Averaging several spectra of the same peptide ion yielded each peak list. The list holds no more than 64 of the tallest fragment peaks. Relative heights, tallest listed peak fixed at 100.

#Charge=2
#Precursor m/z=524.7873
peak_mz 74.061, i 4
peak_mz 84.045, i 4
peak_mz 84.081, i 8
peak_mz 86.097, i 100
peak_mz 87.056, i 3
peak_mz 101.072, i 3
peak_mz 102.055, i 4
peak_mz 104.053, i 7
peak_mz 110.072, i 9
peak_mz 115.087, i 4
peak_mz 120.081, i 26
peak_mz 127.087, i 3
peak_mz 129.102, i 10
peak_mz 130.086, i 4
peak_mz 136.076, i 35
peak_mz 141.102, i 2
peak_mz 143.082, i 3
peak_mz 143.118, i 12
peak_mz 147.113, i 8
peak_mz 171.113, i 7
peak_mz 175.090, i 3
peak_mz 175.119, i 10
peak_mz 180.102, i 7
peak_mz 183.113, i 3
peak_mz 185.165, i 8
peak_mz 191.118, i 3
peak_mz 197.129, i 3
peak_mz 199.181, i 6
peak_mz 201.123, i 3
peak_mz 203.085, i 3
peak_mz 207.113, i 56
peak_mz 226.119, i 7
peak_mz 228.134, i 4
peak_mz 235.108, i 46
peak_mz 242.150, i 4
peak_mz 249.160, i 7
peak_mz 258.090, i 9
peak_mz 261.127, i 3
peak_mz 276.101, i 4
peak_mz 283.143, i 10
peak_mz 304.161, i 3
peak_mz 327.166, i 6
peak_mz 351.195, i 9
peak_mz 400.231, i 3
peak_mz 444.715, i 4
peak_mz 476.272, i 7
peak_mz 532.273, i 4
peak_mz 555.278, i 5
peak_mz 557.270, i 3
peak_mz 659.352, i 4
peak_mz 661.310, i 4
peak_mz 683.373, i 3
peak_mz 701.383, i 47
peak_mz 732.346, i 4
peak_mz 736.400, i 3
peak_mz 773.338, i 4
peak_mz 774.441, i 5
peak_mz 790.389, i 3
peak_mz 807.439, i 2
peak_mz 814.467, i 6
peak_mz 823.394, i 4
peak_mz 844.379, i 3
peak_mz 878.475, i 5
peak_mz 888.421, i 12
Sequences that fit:
#1 SFIPQTLDK	99%
Formula: C48H77N11O15
Intensity explained: 59%
Protein's organism: Escherichia coli
Residues whose order the peaks leave open: S1-F2, P4-Q5, T6-D8
Annotation: 147.113 (y1); 476.272 (y4); 701.383 (y6); 351.195 (y6++); 814.467 (y7); 235.108 (b2); 129.102 (y1-H2O); 130.086 (y1-NH3); 683.373 (y6-H2O); 207.113 (a2); 226.119 (internal-PQ); 327.166 (internal-PQT); 555.278 (internal-PQTLD); 74.061 (imm(T)); 84.045 (imm(Q-NH3)); 84.081 (imm(K-NH3)); 86.097 (imm(L/I)); 101.072 (imm(Q)); 120.081 (imm(F))

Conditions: The specimen is from Escherichia coli. Acquired with HCD fragmentation.